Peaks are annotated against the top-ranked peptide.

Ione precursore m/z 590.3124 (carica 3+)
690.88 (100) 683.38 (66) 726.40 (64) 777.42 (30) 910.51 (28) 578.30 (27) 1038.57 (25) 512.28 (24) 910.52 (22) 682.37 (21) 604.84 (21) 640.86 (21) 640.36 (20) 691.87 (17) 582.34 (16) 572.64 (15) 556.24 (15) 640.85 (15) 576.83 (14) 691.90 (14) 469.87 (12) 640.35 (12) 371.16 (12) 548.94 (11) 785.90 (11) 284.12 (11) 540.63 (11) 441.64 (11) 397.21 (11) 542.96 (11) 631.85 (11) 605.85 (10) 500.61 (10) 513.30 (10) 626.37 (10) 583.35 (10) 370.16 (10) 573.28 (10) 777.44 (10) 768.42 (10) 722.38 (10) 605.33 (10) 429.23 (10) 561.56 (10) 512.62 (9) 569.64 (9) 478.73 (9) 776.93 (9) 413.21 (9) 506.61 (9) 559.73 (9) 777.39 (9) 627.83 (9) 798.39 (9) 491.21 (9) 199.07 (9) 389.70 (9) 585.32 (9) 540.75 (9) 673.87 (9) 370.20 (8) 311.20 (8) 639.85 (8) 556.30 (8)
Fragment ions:
582.34  y_5
683.38  y_6 +T
910.51  y_8 +NL
1038.57  y_9 +Q
604.84  y_11^2+ +GL
640.36  y_12^2+ +A
690.88  y_13^2+ +T
726.40  y_14^2+ +A
776.93  y_15^2+ +T
631.85  y_12-NH3^2+
682.37  y_13-NH3^2+
768.42  y_15-NH3^2+
199.07  b_2-H2O
371.16  b_4-H2O
413.21  int(GLQN)
640.86  y_12^2+ iso1
777.44  y_15^2+ iso1
Sequence: DTTATAGLQNLTQLHGK
P(correct): 0.99
PTMs: none
Precursor error: +2.2 ppm
Matched intensity: 45%
Bond coverage: 9 of 16
Taxon: Candidatus Lokiarchaeum
Residues whose order the peaks leave open: D1-T2, G7-L8, N10-L11, Q13-K17

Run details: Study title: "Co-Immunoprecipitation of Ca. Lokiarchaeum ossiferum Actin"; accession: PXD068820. Sample origin: Candidatus Lokiarchaeum ossiferum. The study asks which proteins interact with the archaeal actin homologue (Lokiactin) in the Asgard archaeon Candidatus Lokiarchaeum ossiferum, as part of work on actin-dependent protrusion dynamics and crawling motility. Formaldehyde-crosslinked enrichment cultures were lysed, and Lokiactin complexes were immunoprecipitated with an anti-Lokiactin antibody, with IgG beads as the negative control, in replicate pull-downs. Sample details: material: formaldehyde-crosslinked cell lysate; treatment: IgG beads (control); extract: immunoprecipitation, on-bead digest. Proteins were cut into peptides with trypsin. Recorded on timsTOF HT.